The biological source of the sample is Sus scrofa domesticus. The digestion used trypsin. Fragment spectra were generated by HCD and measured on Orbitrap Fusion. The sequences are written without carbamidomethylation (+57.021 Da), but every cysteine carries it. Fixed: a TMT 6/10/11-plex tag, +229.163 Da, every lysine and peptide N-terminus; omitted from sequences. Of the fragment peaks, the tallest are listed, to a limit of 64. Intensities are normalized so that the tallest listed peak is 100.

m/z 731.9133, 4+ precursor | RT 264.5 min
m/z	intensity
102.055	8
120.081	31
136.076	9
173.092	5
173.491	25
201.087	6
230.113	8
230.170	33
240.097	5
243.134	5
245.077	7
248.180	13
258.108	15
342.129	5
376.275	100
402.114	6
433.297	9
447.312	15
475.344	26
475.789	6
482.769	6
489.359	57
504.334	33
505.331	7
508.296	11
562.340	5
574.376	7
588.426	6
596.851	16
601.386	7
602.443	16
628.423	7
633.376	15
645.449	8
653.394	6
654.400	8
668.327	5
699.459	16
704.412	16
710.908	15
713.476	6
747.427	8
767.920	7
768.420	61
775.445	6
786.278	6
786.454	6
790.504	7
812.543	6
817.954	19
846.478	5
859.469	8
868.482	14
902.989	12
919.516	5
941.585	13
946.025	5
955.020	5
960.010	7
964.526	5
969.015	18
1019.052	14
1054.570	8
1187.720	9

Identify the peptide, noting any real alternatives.
1. ILTAALEFVPAHGWTAEAIAEGAK, probability 0.99

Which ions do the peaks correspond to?
376.275 (y1), 230.170 (intact tag), 504.334 (y3), 120.081 (imm(F)), 699.459 (b5), 704.412 (y5), 258.108 (int(AEG)), 447.312 (y2), 633.376 (y4), 868.482 (b14++), 1019.052 (b17++), 941.585 (b7), 1187.720 (b9), 102.055 (imm(E)), 1054.570 (b18++), 628.423 (b4), 812.543 (b6), 775.445 (b13++), 240.097 (int(AEG-H2O))

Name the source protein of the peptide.
Ubiquinone biosynthesis protein (COQ9, A0A8D0T5R2), residues 102 to 125; the same sequence is also encoded elsewhere (other genes: 6).

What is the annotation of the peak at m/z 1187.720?
The peak at m/z 1187.720 is assigned to b9, which represents the first 9 residues (ILTAALEFV), charge 1+.